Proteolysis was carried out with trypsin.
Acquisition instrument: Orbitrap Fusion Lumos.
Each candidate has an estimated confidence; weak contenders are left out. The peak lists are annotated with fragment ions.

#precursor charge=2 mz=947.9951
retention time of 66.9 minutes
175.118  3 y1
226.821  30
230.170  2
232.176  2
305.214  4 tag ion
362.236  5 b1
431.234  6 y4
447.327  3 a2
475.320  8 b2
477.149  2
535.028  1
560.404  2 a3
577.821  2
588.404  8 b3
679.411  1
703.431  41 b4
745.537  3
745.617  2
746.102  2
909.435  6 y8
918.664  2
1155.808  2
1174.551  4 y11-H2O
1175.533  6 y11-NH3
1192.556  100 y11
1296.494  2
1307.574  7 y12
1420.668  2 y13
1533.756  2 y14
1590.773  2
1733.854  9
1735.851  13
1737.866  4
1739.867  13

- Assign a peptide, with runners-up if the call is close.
  [+304.2071]-GLIDPGESVYEAANR, probability 99%

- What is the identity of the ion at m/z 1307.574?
  At m/z 1307.574 the ion is y12, which denotes the last 12 residues (DPGESVYEAANR), charge 1+.

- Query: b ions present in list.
  b1, b2, b3 and b4.

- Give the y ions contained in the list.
  y1, y4, y8, y11, y12, y13 and y14.

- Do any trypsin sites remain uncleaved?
  The peptide contains none.